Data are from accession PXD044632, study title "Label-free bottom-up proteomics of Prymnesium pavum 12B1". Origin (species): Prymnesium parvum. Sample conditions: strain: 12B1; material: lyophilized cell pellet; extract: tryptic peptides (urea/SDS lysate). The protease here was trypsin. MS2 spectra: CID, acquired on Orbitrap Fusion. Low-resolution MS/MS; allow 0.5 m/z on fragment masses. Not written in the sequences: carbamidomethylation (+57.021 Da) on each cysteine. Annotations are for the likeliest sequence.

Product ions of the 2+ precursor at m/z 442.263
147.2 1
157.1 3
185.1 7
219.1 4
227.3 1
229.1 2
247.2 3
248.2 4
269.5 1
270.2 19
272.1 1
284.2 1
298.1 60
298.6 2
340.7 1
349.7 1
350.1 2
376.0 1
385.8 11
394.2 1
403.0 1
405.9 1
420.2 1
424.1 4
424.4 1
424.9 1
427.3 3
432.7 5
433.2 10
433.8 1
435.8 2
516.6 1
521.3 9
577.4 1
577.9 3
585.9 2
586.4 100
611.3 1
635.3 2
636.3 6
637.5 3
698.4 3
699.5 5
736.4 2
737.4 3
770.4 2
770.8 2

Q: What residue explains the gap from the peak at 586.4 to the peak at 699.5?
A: Gap of 113.1 observed, consistent with residue mass 113.1 for leucine or isoleucine (L/I).

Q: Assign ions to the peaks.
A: 248.2 y2, 586.4 y5, 699.5 y6, 385.8 y7++, 185.1 b2, 298.1 b3, 636.3 b6, 737.4 b7, 157.1 a2, 270.2 a3, 433.2 parent-H2O++

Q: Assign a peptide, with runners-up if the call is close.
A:
* (+42.01)-AAIPQLTK, probability 99%